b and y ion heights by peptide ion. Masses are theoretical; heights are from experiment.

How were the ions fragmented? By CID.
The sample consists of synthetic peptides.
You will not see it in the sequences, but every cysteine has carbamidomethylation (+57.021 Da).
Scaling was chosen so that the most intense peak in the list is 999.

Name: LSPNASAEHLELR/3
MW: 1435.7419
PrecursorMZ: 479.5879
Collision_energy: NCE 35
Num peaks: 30
175.119 2 y(1)
201.123 64 b(2)
265.668 1 y(4) 2+
288.203 28 y(2)
298.176 1 b(3)
334.198 13 y(5) 2+
398.719 5 y(6) 2+
412.219 8 b(4)
417.246 10 y(3)
434.238 6 y(7) 2+
454.217 7 b(9) 2+
477.754 1 y(8) 2+
483.256 1 b(5)
510.759 3 b(10) 2+
513.272 46 y(9) 2+
530.330 15 y(4)
570.288 46 b(6)
570.294 46 y(10) 2+
575.280 18 b(11) 2+
618.820 999 y(11) 2+
631.822 12 b(12) 2+
641.325 2 b(7)
662.336 95 y(12) 2+
667.389 77 y(5)
770.368 1 b(8)
796.431 3 y(6)
867.468 1 y(7)
907.427 1 b(9)
954.500 2 y(8)
1025.537 2 y(9)

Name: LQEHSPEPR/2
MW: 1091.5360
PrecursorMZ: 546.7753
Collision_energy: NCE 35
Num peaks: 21
175.119 68 y(1)
242.150 107 b(2)
272.172 999 y(2)
293.153 2 y(5) 2+
361.683 41 y(6) 2+
371.193 76 b(3)
401.214 19 y(3)
411.193 3 b(7) 2+
426.204 100 y(7) 2+
459.719 2 b(8) 2+
490.233 71 y(8) 2+
498.267 318 y(4)
508.251 162 b(4)
585.299 316 y(5)
595.283 229 b(5)
692.336 11 b(6)
722.358 260 y(6)
821.379 868 b(7)
851.401 332 y(7)
918.432 7 b(8)
979.459 3 y(8)

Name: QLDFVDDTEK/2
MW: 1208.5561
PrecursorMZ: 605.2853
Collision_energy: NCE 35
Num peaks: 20
242.150 15 b(2)
276.155 290 y(2)
304.132 11 y(5) 2+
357.177 6 b(3)
377.203 737 y(3)
427.201 240 y(7) 2+
484.714 596 y(8) 2+
492.230 914 y(4)
504.245 27 b(4)
541.256 113 y(9) 2+
603.314 2 b(5)
607.257 30 y(5)
706.325 999 y(6)
718.341 95 b(6)
833.368 50 b(7)
853.394 293 y(7)
934.415 30 b(8)
968.421 424 y(8)
1063.458 49 b(9)
1081.505 8 y(9)

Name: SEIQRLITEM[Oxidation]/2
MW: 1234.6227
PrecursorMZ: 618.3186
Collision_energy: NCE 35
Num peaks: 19
217.082 26 b(2)
295.096 61 y(2)
330.166 22 b(3)
364.208 2 b(6) 2+
396.144 578 y(3)
458.225 17 b(4)
471.274 7 b(8) 2+
509.228 73 y(4)
510.281 135 y(8) 2+
535.796 44 b(9) 2+
574.803 6 y(9) 2+
622.312 1 y(5)
727.410 94 b(6)
778.413 60 y(6)
840.494 999 b(7)
906.471 53 y(7)
941.541 170 b(8)
1019.555 21 y(8)
1070.584 176 b(9)

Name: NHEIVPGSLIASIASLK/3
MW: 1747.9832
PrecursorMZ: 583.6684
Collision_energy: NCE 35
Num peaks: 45
174.118 1 y(3) 2+
191.079 2 b(3) 2+
252.109 7 b(2)
260.197 40 y(2)
266.179 4 y(5) 2+
297.156 23 b(5) 2+
345.213 17 y(7) 2+
345.682 17 b(6) 2+
347.229 394 y(3)
374.193 17 b(7) 2+
381.152 27 b(3)
401.755 83 y(8) 2+
417.709 48 b(8) 2+
418.266 216 y(4)
458.297 38 y(9) 2+
474.251 249 b(9) 2+
494.236 70 b(4)
501.813 26 y(10) 2+
530.324 17 y(11) 2+
530.793 478 b(10) 2+
531.350 584 y(5)
566.311 999 b(11) 2+
578.850 2 y(12) 2+
593.304 209 b(5)
609.828 102 b(12) 2+
618.382 478 y(6)
628.385 9 y(13) 2+
666.370 79 b(13) 2+
684.927 18 y(14) 2+
689.419 727 y(7)
690.357 236 b(6)
701.888 914 b(14) 2+
745.404 152 b(15) 2+
747.378 39 b(7)
749.448 21 y(15) 2+
802.503 404 y(8)
834.410 85 b(8)
915.587 20 y(9)
947.495 236 b(9)
1002.619 6 y(10)
1059.641 8 y(11)
1060.579 10 b(10)
1131.616 1 b(11)
1156.694 2 y(12)
1218.648 2 b(12)

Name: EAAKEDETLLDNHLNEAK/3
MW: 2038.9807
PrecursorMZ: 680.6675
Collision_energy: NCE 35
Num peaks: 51
201.087 24 b(2)
218.150 286 y(2)
231.121 5 y(4) 2+
265.134 1 b(5) 2+
272.124 9 b(3)
287.663 4 y(5) 2+
347.193 37 y(3)
356.193 34 y(6) 2+
400.219 14 b(4)
413.214 375 y(7) 2+
437.693 11 b(8) 2+
461.235 180 y(4)
470.728 125 y(8) 2+
494.235 53 b(9) 2+
527.270 156 y(9) 2+
529.262 30 b(5)
550.777 13 b(10) 2+
574.320 307 y(5)
583.812 92 y(10) 2+
608.291 103 b(11) 2+
634.336 124 y(11) 2+
644.289 66 b(6)
665.312 24 b(12) 2+
698.857 64 y(12) 2+
711.378 271 y(6)
733.842 154 b(13) 2+
756.370 245 y(13) 2+
773.331 81 b(7)
790.384 122 b(14) 2+
820.892 565 y(14) 2+
825.421 159 y(7)
847.405 120 b(15) 2+
874.379 95 b(8)
884.939 105 y(15) 2+
911.926 999 b(16) 2+
920.458 207 y(16) 2+
940.448 406 y(8)
947.445 296 b(17) 2+
987.463 112 b(9)
1053.532 181 y(9)
1100.547 34 b(10)
1166.616 24 y(10)
1215.574 109 b(11)
1267.664 8 y(11)
1329.617 16 b(12)
1396.707 4 y(12)
1466.676 10 b(13)
1511.734 1 y(13)
1579.760 4 b(14)
1640.776 1 y(14)
1693.803 2 b(15)

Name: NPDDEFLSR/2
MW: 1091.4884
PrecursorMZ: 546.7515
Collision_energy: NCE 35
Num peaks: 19
175.119 21 y(1)
212.103 43 b(2)
262.151 193 y(2)
326.177 2 y(5) 2+
327.130 17 b(3)
375.235 151 y(3)
383.690 1 y(6) 2+
441.204 9 y(7) 2+
442.157 43 b(4)
489.730 999 y(8) 2+
522.303 176 y(4)
571.199 33 b(5)
651.346 109 y(5)
718.268 25 b(6)
766.373 253 y(6)
831.352 37 b(7)
881.400 205 y(7)
918.384 11 b(8)
978.453 16 y(8)

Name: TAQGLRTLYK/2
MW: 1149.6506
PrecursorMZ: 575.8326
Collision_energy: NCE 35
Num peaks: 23
173.092 33 b(2)
301.151 27 b(3)
310.176 326 y(2)
314.182 4 b(6) 2+
358.172 36 b(4)
364.706 12 b(7) 2+
421.248 45 b(8) 2+
423.260 48 y(3)
425.761 25 y(7) 2+
471.256 61 b(5)
489.790 999 y(8) 2+
502.780 34 b(9) 2+
524.308 132 y(4)
525.309 307 y(9) 2+
627.357 149 b(6)
680.409 185 y(5)
728.405 105 b(7)
793.493 81 y(6)
841.489 862 b(8)
850.515 573 y(7)
978.573 234 y(8)
1004.552 941 b(9)
1049.610 11 y(9)

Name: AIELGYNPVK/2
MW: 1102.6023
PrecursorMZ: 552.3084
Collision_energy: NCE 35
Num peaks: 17
185.128 713 b(2)
246.181 134 y(2)
314.171 377 b(3)
339.184 8 y(6) 2+
343.234 177 y(3)
427.255 560 b(4)
457.277 190 y(4)
460.248 674 y(8) 2+
484.277 178 b(5)
620.340 468 y(5)
647.340 112 b(6)
677.362 999 y(6)
761.383 212 b(7)
790.446 424 y(7)
858.436 24 b(8)
919.488 549 y(8)
957.504 199 b(9)

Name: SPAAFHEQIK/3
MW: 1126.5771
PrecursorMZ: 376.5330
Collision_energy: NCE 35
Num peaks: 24
147.113 32 y(1)
185.092 210 b(2)
194.631 1 y(3) 2+
256.129 45 b(3)
259.153 2 y(4) 2+
260.197 9 y(2)
306.150 56 b(6) 2+
327.682 84 y(5) 2+
370.672 81 b(7) 2+
388.255 18 y(3)
401.216 143 y(6) 2+
434.701 27 b(8) 2+
436.735 231 y(7) 2+
474.235 33 b(5)
491.243 29 b(9) 2+
517.298 97 y(4)
520.780 999 y(9) 2+
611.294 3 b(6)
654.357 44 y(5)
740.336 1 b(7)
801.425 17 y(6)
868.395 14 b(8)
872.462 7 y(7)
943.500 1 y(8)